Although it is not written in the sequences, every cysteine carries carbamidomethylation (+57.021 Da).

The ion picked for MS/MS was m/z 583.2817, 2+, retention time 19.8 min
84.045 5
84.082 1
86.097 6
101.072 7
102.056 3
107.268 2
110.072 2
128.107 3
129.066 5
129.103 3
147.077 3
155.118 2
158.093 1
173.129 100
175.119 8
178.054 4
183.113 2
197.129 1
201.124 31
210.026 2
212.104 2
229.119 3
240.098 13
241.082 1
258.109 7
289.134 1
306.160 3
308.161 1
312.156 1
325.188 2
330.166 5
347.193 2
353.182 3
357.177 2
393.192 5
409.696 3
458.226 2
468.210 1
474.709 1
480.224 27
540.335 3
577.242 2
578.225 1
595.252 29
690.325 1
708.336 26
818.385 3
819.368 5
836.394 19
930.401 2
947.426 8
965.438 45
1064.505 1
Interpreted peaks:
* 175.119 = y1
* 306.160 = y2
* 393.192 = y3
* 480.224 = y4
* 595.252 = y5
* 708.336 = y6
* 836.394 = y7
* 965.438 = y8
* 1064.505 = y9
* 201.124 = b2
* 330.166 = b3
* 458.226 = b4
* 158.093 = y1-17
* 289.134 = y2-17
* 577.242 = y5-18
* 578.225 = y5-17
* 690.325 = y6-18
* 818.385 = y7-18
* 819.368 = y7-17
* 409.696 = y7-18^2
* 947.426 = y8-18
* 474.709 = y8-17^2
* 183.113 = b2-18
* 312.156 = b3-18
* 173.129 = a2
* 229.119 = int. VE
* 240.098 = int. EQ-18
* 258.109 = int. EQ
* 357.177 = int. VEQ
* 84.045 = Imm-E-18
* 86.097 = Imm-L/I
* 101.072 = Imm-Q
* 102.056 = Imm-E
Candidates, best first:
  TVEQLDSSMR (confidence 99%)
Mods: none; Formula: C46H80N14O19S; Calculated mass: 1164.5445 Da; Precursor error: +3.7 ppm; Share of listed intensity explained: 89%; Cleavages seen: 9 of 9; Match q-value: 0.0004; Protein: Uncharacterized oxidoreductase YrpG (yrpG, A0A0S4KXN7); Species: Candidatus Nitrospira; Observed mass: 1164.549 Da

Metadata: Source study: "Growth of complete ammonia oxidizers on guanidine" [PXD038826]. The sample material stems from Candidatus Nitrospira inopinata. Digested with trypsin. The fragmentation method was HCD, and the measurements were made on Q Exactive HF.